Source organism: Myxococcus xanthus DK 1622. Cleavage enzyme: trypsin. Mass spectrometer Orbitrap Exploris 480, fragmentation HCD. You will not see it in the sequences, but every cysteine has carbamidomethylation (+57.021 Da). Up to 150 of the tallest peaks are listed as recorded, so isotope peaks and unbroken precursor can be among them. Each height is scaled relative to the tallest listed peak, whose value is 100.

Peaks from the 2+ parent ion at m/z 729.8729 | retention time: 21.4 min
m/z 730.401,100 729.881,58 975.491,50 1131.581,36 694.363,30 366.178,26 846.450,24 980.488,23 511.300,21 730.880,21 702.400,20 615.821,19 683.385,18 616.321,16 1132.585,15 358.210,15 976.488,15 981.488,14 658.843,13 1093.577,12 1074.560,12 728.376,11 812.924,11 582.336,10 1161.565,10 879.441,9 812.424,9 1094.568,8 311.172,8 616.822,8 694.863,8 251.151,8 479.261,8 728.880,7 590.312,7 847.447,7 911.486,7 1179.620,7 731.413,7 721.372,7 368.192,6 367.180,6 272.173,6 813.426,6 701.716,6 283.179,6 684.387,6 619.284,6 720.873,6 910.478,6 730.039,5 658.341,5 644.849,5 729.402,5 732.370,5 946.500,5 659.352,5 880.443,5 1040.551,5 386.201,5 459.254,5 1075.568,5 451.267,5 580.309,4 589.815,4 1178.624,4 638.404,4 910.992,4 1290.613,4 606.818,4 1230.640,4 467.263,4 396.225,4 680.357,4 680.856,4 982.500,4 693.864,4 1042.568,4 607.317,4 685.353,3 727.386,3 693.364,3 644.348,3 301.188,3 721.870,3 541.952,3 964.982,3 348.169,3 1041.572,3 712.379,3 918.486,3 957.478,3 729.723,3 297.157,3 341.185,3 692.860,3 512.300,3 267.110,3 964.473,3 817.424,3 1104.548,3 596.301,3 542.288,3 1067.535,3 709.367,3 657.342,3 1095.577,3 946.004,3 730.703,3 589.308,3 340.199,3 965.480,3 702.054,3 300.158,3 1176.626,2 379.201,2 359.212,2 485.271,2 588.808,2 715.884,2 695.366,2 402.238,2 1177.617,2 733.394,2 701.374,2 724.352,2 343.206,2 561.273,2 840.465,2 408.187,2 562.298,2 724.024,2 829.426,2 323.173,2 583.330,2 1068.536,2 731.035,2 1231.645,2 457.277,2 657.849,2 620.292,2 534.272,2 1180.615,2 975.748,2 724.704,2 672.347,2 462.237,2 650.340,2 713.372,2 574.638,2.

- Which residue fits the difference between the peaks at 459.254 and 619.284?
  A residue mass of 160.031, that of cysteine (C) with carbamidomethylation, matches the observed gap of 160.030.

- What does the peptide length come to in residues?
  A total of 12 residues.

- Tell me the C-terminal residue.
  Residue: lysine (K).

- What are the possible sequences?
  VEHLTFICTPNK (near certain)

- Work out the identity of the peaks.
  729.881 → precursor 2+
366.178 → b3
980.488 → y8
615.821 → y10 2+
616.321 → y10 2+ isotope
358.210 → y3
981.488 → y8 isotope
1093.577 → y9
879.441 → y7
616.822 → y10 2+ 2nd isotope
479.261 → b4
721.372 → precursor-NH3 2+
367.180 → b3 isotope
619.284 → y5
720.873 → precursor-H2O 2+
732.370 → y6
880.443 → y7 isotope
459.254 → y4
451.267 → a4
580.309 → b5
606.818 → y10-H2O 2+
1230.640 → y10
982.500 → y8 2nd isotope
607.317 → y10-H2O 2+ isotope
727.386 → b6
721.870 → precursor-NH3 2+ isotope
348.169 → b3-H2O
341.185 → y3-NH3
709.367 → b6-H2O
340.199 → y3-H2O
359.212 → y3 isotope
840.465 → b7
562.298 → b5-H2O
1231.645 → y10 isotope
620.292 → y5 isotope
Probable co-eluting peptide: AVEGEGTDPGM[+15.9949]LLR [z=2] - b3 300.158, y6 702.400, y7 817.424, y9 975.491, y11 1161.565